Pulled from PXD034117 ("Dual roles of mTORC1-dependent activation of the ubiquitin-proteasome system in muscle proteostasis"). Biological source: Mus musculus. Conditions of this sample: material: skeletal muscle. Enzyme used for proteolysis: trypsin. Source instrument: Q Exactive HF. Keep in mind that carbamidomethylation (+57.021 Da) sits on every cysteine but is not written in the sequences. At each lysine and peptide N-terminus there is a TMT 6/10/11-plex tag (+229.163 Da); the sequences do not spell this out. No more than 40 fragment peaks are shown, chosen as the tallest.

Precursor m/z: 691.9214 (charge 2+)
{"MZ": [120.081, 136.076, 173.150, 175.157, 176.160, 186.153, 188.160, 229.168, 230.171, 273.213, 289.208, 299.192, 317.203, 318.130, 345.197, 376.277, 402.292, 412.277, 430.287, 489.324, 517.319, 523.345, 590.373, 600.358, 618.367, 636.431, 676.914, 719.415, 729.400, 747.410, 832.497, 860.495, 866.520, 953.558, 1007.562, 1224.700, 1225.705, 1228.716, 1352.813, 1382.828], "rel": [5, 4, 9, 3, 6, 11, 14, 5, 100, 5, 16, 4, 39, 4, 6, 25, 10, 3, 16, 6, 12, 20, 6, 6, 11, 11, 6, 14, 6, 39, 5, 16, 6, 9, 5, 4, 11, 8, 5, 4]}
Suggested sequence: SLSTELFK (about even, 50%) or SLSTEIFK (about even, 50%)
I/L variants: identical fragment masses.
Explained peaks for the first candidate:
- 120.081: immonium F
- 230.171: intact tag
- 289.208: a1
- 317.203: b1
- 318.130: int STE
- 376.277: y1
- 402.292: a2
- 412.277: b2-H2O
- 430.287: b2
- 489.324: a3
- 517.319: b3
- 523.345: y2
- 590.373: a4
- 600.358: b4-H2O
- 618.367: b4
- 636.431: y3
- 719.415: a5
- 729.400: b5-H2O
- 747.410: b5
- 832.497: a6
- 860.495: b6
- 866.520: y5
- 953.558: y6
- 1007.562: b7
- 1382.828: precursor